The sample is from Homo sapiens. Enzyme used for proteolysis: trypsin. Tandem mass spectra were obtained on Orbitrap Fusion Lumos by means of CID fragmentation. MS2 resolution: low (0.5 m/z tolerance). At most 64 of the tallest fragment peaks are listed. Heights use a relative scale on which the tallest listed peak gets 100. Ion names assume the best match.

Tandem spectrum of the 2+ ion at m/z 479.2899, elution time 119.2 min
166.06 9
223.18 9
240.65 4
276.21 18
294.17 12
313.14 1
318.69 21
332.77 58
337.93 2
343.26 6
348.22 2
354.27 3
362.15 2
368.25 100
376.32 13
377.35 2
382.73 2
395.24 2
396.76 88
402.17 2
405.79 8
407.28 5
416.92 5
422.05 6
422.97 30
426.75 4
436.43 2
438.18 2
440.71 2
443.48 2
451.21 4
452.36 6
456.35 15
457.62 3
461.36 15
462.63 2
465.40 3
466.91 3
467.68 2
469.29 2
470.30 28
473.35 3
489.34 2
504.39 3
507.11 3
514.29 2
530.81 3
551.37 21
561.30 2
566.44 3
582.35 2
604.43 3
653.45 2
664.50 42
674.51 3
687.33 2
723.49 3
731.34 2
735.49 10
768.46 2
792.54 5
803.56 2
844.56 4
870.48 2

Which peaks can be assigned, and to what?
166.06,y1
223.18,y2
276.21,y3-H2O
294.17,y3
332.77,b4(2+)
343.26,b1
368.25,b5(2+)
396.76,b6(2+)
407.28,y4
452.36,a2
470.30,precursor-H2O(2+)
551.37,b3
664.50,b4
735.49,b5
792.54,b6

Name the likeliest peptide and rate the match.
[TMT6plex]-LHALAGF
Confidence in the match: firm

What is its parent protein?
28S rRNA (cytosine-C(5))-methyltransferase (NSUN5, Q96P11), residues 331 to 337 (not unique: other genes encoding it, 2).

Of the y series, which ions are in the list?
y1, y2, y3 and y4.